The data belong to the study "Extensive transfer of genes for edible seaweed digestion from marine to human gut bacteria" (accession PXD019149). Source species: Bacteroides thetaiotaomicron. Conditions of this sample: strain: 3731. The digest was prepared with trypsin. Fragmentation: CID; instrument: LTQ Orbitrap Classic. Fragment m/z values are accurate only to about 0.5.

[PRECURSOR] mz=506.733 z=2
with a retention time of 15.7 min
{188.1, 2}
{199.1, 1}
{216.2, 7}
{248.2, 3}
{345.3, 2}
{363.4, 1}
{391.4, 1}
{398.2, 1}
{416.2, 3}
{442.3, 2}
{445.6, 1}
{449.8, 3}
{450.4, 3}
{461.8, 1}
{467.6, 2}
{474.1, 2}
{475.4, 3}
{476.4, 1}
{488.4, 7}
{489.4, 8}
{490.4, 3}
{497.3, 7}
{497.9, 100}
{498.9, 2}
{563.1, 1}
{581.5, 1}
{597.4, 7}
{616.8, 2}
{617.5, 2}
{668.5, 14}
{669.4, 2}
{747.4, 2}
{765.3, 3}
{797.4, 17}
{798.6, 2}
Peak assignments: 248.2 y2 +TK, 450.4 y4 +SD, 597.4 y5 +F, 668.5 y6 +A, 797.4 y7 +E, 449.8 y8²⁺ +T, 216.2 b2 +NT, 416.2 b4 +EA, 765.3 b7 +FSD, 497.9 precursor-H2O²⁺, 669.4 y6+i, 798.6 y7+i
Peptide: NTEAFSDTK
Confidence: 99%
Mods: none
Chemical formula: C42H65N11O18
Monoisotopic mass: 1011.4509 Da
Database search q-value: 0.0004